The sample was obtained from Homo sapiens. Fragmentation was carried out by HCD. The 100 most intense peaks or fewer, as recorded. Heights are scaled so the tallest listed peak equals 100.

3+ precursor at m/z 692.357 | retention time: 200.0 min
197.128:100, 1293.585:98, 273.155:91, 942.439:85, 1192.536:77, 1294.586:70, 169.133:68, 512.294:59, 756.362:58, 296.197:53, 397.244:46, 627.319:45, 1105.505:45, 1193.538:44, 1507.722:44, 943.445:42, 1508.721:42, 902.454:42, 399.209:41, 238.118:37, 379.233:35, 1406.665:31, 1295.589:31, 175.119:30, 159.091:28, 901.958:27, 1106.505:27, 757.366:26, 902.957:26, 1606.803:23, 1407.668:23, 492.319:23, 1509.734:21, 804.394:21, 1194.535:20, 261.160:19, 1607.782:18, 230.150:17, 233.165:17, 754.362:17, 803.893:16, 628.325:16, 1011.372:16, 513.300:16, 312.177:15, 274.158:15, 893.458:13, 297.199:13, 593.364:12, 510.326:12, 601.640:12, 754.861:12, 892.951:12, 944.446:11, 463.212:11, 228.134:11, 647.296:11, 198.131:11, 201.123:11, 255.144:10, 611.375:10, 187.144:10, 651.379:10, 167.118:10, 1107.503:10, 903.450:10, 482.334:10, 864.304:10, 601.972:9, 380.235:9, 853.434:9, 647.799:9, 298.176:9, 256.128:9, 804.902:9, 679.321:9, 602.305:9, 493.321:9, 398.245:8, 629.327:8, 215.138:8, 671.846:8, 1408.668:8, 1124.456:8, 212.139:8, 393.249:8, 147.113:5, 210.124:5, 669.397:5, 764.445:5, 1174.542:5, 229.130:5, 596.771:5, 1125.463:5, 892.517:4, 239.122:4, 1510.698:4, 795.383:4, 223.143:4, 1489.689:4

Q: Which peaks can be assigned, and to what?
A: 159.091 -> imm(W), 169.133 -> PV-CO internal, 175.119 -> y1, 187.144 -> TL-CO internal, 197.128 -> PV internal, 198.131 -> PV internal iso1, 201.123 -> VT internal, 215.138 -> TL internal, 255.144 -> b2-H2O, 256.128 -> b2-NH3, 273.155 -> b2, 274.158 -> b2 iso1, 296.197 -> PVV internal, 297.199 -> PVV internal iso1, 312.177 -> y2, 397.244 -> PVVT internal, 398.245 -> PVVT internal iso1, 399.209 -> y3, 463.212 -> y7-NH3^2, 510.326 -> PVVTL internal, 512.294 -> y4, 513.300 -> y4 iso1, 596.771 -> y9^2, 601.640 -> y15^3, 601.972 -> y15^3 iso1, 602.305 -> y15^3 iso2, 611.375 -> PVVTLT internal, 627.319 -> y5, 628.325 -> y5 iso1, 629.327 -> y5 iso2, 647.296 -> y10^2, 647.799 -> y10^2 iso1, 651.379 -> b6-H2O, 669.397 -> b6, 754.362 -> y12^2, 754.861 -> y12^2 iso1, 756.362 -> y6, 757.366 -> y6 iso1, 795.383 -> y13-NH3^2, 803.893 -> y13^2, 804.394 -> y13^2 iso1, 804.902 -> y13^2 iso2, 853.434 -> y14^2, 892.951 -> y15-H2O^2, 893.458 -> y15-H2O^2 iso1, 901.958 -> y15^2, 902.454 -> y15^2 iso1, 902.957 -> y15^2 iso2, 942.439 -> y7, 943.445 -> y7 iso1, 944.446 -> y7 iso2, 1105.505 -> y8, 1106.505 -> y8 iso1, 1107.503 -> y8 iso2, 1192.536 -> y9, 1193.538 -> y9 iso1, 1194.535 -> y9 iso2, 1293.585 -> y10, 1294.586 -> y10 iso1, 1295.589 -> y10 iso2, 1406.665 -> y11, 1407.668 -> y11 iso1, 1408.668 -> y11 iso2, 1507.722 -> y12, 1508.721 -> y12 iso1, 1509.734 -> y12 iso2

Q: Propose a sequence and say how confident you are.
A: (+43.01)-TKPVVTLTSYWEDISHR
Est. probability: 98%